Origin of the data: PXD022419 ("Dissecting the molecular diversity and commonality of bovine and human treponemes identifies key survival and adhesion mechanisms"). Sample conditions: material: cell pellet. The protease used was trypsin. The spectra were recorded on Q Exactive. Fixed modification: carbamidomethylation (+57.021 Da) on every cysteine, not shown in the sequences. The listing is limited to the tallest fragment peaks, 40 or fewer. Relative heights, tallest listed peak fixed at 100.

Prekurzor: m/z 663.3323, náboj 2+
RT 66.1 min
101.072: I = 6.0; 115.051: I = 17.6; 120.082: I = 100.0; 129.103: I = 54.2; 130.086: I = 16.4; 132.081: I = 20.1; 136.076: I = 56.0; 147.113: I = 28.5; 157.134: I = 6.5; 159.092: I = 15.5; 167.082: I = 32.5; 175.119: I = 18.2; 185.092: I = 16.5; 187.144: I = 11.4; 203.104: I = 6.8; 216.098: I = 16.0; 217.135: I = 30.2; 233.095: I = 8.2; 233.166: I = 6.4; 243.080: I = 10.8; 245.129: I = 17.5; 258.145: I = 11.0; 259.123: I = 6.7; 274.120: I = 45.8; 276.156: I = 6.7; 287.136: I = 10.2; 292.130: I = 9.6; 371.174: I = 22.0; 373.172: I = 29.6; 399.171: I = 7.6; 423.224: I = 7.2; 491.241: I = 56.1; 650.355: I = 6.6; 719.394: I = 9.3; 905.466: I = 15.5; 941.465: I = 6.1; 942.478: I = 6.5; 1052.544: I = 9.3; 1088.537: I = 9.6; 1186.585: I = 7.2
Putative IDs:
* SWFWTDSGIVK	0.90
Mods: none
Molecular formula: C64H88N14O17
Monoisotopic mass: 1324.6452 Da
Error: +3.7 ppm
Intensity explained: 43%
Cleavages seen: 4 of 10
Protein: ABC transporter ATP-binding protein (oppD, A0A0B7GUI8)
Location: 18-28
Neutral mass: 1324.650 Da
What each peak is:
ion	m/z
imm F	120.082
y1-H2O	129.103
y1-NH3	130.086
y1	147.113
imm W	159.092
int(SGI)	258.145
b2	274.120
int(DSGI)	373.172
y7	719.394
y8	905.466
y9	1052.544